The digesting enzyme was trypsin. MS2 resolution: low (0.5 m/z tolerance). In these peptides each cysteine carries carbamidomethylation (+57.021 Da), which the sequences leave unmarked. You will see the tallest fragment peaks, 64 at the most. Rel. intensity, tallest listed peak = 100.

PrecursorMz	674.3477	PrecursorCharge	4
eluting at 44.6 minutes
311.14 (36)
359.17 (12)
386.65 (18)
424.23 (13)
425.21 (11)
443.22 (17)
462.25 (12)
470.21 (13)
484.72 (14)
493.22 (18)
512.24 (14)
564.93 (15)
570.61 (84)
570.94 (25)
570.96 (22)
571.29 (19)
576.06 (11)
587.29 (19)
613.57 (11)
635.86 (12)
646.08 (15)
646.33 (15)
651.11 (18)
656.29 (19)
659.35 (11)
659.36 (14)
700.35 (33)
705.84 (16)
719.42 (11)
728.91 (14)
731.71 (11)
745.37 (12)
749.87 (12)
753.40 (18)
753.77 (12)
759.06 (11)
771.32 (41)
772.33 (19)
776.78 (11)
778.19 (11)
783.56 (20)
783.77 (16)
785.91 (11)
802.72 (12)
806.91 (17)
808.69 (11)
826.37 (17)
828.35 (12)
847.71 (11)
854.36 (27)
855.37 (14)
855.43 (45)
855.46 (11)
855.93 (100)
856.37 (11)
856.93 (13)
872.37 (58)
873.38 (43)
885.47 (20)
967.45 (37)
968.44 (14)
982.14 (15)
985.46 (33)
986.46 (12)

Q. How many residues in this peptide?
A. 24 amino acid residues.

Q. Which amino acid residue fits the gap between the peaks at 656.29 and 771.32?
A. The peaks are 115.03 apart, matching aspartate (D) with residue mass 115.03.

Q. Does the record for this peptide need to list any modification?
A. None to report.

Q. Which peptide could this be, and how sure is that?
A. AGHINYDTIPNVIYTHPEVAWVGK - very high, 99%

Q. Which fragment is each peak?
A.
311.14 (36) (unassigned)
359.17 (12) (unassigned)
386.65 (18) (unassigned)
424.23 (13) (unassigned)
425.21 (11) (unassigned)
443.22 (17) (unassigned)
462.25 (12) (unassigned)
470.21 (13) (unassigned)
484.72 (14) (unassigned)
493.22 (18) (b5)
512.24 (14) (unassigned)
564.93 (15) (unassigned)
570.61 (84) (y15+++)
570.94 (25) (unassigned)
570.96 (22) (unassigned)
571.29 (19) (unassigned)
576.06 (11) (unassigned)
587.29 (19) (unassigned)
613.57 (11) (unassigned)
635.86 (12) (unassigned)
646.08 (15) (unassigned)
646.33 (15) (unassigned)
651.11 (18) (unassigned)
656.29 (19) (b6)
659.35 (11) (unassigned)
659.36 (14) (y6)
700.35 (33) (y12++)
705.84 (16) (unassigned)
719.42 (11) (unassigned)
728.91 (14) (unassigned)
731.71 (11) (unassigned)
745.37 (12) (unassigned)
749.87 (12) (y13++)
753.40 (18) (unassigned)
753.77 (12) (unassigned)
759.06 (11) (unassigned)
771.32 (41) (b7)
772.33 (19) (b7 isotope)
776.78 (11) (unassigned)
778.19 (11) (unassigned)
783.56 (20) (unassigned)
783.77 (16) (unassigned)
785.91 (11) (unassigned)
802.72 (12) (unassigned)
806.91 (17) (y14++)
808.69 (11) (unassigned)
826.37 (17) (unassigned)
828.35 (12) (unassigned)
847.71 (11) (unassigned)
854.36 (27) (b8-H2O)
855.37 (14) (unassigned)
855.43 (45) (unassigned)
855.46 (11) (unassigned)
855.93 (100) (y15++)
856.37 (11) (unassigned)
856.93 (13) (unassigned)
872.37 (58) (b8)
873.38 (43) (unassigned)
885.47 (20) (y8)
967.45 (37) (b9-H2O)
968.44 (14) (unassigned)
982.14 (15) (unassigned)
985.46 (33) (b9)
986.46 (12) (b9 isotope)

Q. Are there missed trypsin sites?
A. No missed sites.

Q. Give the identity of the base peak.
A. The ion y15++ gives the peak at m/z 855.93; it corresponds to the last 15 residues (PNVIYTHPEVAWVGK), charge 2+.

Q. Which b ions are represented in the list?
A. b5, b6, b7, b8 and b9.

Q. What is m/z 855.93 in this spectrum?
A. The ion y15++ accounts for m/z 855.93: the last 15 residues (PNVIYTHPEVAWVGK), charge 2+.